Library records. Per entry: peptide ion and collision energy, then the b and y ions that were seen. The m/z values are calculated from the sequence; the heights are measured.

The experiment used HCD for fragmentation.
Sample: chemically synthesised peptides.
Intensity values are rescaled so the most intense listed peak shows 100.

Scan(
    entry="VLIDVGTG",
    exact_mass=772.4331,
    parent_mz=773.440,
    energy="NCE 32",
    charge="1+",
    mz_array=np.array([177.087, 213.160, 234.108, 326.244, 333.177, 441.271, 448.204, 540.339, 561.288, 597.361, 698.408]),
    intensity_array=np.array([6, 100, 11, 14, 5, 92, 5, 10, 3, 4, 2]),
    ann=["y2+", "b2+", "y3+", "b3+", "y4+", "b4+", "y5+", "b5+", "y6+", "b6+", "b7+"]
)

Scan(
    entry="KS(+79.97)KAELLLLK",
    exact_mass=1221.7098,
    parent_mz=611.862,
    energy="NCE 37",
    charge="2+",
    mz_array=np.array([147.113, 260.197, 373.281, 486.365, 599.449, 728.492, 799.529, 927.624]),
    intensity_array=np.array([100, 75, 36, 22, 17, 25, 42, 33]),
    ann=["y1+", "y2+", "y3+", "y4+", "y5+", "y6+", "y7+", "y8+"]
)

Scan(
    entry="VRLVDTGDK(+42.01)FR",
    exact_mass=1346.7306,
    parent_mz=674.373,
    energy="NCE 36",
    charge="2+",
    mz_array=np.array([175.119, 256.177, 322.187, 369.261, 468.329, 492.293, 513.783, 583.356, 607.320, 624.838, 664.341, 684.404, 741.425, 765.389, 856.452, 880.416, 979.484, 1026.558, 1092.568, 1173.626]),
    intensity_array=np.array([35, 20, 5, 4, 9, 74, 2, 81, 4, 6, 13, 3, 3, 100, 82, 44, 29, 20, 46, 5]),
    ann=["y1+", "b2+", "y2+", "b3+", "b4+", "y3+", "b9++", "b5+", "y4+", "y10++", "y5+", "b6+", "b7+", "y6+", "b8+", "y7+", "y8+", "b9+", "y9+", "b10+"]
)

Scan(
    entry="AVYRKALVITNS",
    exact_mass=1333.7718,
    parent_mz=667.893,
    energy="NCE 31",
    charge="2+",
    mz_array=np.array([171.113, 220.093, 321.140, 434.225, 451.285, 490.277, 507.827, 558.350, 615.372, 618.372, 689.409, 802.493, 901.562, 1014.646, 1115.693]),
    intensity_array=np.array([24, 55, 50, 18, 21, 8, 26, 29, 37, 11, 16, 42, 95, 100, 29]),
    ann=["b2+", "y2+", "y3+", "y4+", "b8++", "b4+", "b9++", "b10++", "b11++", "b5+", "b6+", "b7+", "b8+", "b9+", "b10+"]
)

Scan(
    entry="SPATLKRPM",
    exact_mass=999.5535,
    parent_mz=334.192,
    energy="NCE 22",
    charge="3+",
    mz_array=np.array([185.092, 247.111, 322.699, 373.223, 403.212, 408.742, 457.268, 531.307, 644.391, 745.439, 816.476]),
    intensity_array=np.array([3, 3, 3, 8, 5, 42, 100, 7, 5, 8, 3]),
    ann=["b2+", "y2+", "y5++", "y6++", "y3+", "y7++", "y8++", "y4+", "y5+", "y6+", "y7+"]
)

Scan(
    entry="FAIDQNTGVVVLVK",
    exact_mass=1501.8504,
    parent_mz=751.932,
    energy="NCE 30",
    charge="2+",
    mz_array=np.array([147.113, 219.113, 246.181, 332.197, 359.265, 447.224, 458.334, 557.402, 713.492, 814.540, 928.583, 1056.641, 1171.668, 1284.752]),
    intensity_array=np.array([46, 100, 36, 9, 42, 22, 23, 28, 28, 25, 43, 22, 80, 21]),
    ann=["y1+", "b2+", "y2+", "b3+", "y3+", "b4+", "y4+", "y5+", "y7+", "y8+", "y9+", "y10+", "y11+", "y12+"]
)

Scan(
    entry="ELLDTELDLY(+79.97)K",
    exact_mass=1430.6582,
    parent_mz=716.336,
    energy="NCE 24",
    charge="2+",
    mz_array=np.array([147.113, 243.134, 356.218, 390.142, 503.227, 572.293, 595.273, 618.253, 731.338, 860.380, 961.428, 1076.455, 1189.539]),
    intensity_array=np.array([18, 51, 6, 22, 16, 6, 40, 30, 45, 26, 54, 100, 66]),
    ann=["y1+", "b2+", "b3+", "y2+", "y3+", "b5+", "y9++", "y4+", "y5+", "y6+", "y7+", "y8+", "y9+"]
)